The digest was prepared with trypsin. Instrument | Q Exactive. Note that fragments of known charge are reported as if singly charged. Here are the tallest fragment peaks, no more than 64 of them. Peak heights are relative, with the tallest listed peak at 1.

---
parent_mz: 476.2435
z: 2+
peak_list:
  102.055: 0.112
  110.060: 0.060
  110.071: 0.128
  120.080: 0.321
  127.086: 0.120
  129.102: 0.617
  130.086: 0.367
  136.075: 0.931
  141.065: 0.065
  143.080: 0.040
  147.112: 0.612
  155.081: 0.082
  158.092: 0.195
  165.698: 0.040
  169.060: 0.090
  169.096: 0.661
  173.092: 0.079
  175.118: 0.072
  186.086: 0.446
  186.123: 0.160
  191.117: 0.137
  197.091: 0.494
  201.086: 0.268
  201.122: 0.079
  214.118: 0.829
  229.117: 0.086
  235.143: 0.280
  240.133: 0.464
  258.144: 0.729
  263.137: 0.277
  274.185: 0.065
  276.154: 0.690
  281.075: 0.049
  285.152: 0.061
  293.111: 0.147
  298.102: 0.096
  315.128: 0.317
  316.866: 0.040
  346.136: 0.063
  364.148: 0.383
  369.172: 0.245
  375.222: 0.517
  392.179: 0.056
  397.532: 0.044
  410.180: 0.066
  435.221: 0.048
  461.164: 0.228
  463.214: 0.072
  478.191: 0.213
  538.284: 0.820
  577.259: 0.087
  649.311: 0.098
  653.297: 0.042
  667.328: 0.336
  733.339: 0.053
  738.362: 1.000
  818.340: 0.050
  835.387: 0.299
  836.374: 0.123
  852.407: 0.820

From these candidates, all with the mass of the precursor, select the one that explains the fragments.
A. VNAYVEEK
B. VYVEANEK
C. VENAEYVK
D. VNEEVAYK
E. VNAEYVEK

E, i.e. VNAEYVEK. Matched b and y ions: 7 for A, 4 for B, 4 for C, 4 for D and 10 for E.

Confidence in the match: almost certain, 99%
Fragment matches: {"738.36": "y6", "136.08": "immonium Y", "214.12": "b2", "538.28": "y4", "852.41": "y7", "258.14": "y2-H2O", "276.15": "y2", "129.10": "y1-H2O", "147.11": "y1", "375.22": "y3", "197.09": "b2-NH3", "186.09": "int NA", "364.15": "int AEY", "130.09": "y1-NH3", "667.33": "y5", "315.13": "int NAE", "835.39": "y7-NH3", "235.14": "int YV-CO", "263.14": "int YV", "201.09": "int AE", "478.19": "int NAEY", "158.09": "int NA-CO", "186.12": "a2", "293.11": "int EY", "102.06": "immonium E", "649.31": "y5-H2O", "577.26": "b5", "229.12": "int VE", "173.09": "int AE-CO", "201.12": "int VE-CO", "463.21": "int AEYV", "346.14": "int AEY-H2O", "285.15": "b3", "392.18": "int EYV"}